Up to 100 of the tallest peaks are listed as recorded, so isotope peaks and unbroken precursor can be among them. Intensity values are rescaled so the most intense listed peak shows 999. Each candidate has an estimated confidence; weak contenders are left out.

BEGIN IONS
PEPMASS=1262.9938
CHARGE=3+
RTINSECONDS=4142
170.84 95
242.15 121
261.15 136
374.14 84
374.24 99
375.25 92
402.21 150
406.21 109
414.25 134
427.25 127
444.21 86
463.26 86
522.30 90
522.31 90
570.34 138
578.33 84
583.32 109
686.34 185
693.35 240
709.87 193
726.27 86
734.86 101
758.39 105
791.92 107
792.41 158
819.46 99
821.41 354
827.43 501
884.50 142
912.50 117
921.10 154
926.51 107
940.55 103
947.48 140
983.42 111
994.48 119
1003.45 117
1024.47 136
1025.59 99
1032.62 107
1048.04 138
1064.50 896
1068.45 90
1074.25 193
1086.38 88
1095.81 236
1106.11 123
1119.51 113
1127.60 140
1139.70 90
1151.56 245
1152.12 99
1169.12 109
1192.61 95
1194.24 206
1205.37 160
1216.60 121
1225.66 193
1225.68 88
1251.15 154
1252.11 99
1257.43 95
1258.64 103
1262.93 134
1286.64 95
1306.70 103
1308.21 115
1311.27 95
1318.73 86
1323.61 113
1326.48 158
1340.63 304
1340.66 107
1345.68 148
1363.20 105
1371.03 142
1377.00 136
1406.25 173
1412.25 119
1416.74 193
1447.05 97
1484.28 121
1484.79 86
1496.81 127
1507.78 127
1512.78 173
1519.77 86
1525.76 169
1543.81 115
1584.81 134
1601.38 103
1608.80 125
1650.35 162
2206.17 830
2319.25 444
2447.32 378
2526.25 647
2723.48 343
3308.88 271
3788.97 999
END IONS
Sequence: TIQEDVLIIIFSNYKEEVAIQYINEGADGFLNK
Reliability: high
Other possibilities: n/a
Modified residues: none
Elemental formula: C173H268N40O55
Precursor error: +5.1 ppm
Backbone bonds with an ion: 12 of 32
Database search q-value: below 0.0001
Measured neutral mass: 3785.960 Da
Order not shown by the fragments: T1-V6, I10-A19, Y22-I23, N24-E25, G26-A27, G29-F30, N32-K33
Annotated peaks: 261.15 -> y2 | 374.24 -> y3 | 402.21 -> y8-H2O++ | 406.21 -> internal-NYK | 578.33 -> y5 | 686.34 -> b6 | 693.35 -> y6 | 734.86 -> y13++ | 821.41 -> y8 | 912.50 -> b8 | 1025.59 -> b9 | 1064.50 -> y10 | 1323.61 -> y12-NH3 | 1340.66 -> y12 | 2206.17 -> b19 | 2319.25 -> b20 | 2447.32 -> b21 | 2723.48 -> b23

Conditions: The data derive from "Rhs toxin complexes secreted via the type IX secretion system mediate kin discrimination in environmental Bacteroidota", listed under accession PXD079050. The analysed material came from Chryseobacterium nematophagum. The study asks how Rhs toxin complexes (RtnA, RtnB, RtnC) of Chryseobacterium nematophagum are secreted and whether secretion depends on the type IX secretion system. Culture supernatant proteins (secretomes) from wild type and a T9SS mutant were compared by label-free proteomics, three replicates each. Sample conditions: material: culture supernatant (secreted proteins); time: overnight culture; extract: TCA precipitation. The protein sample was treated with trypsin for digestion. Measurements were performed with timsTOF HT as the instrument.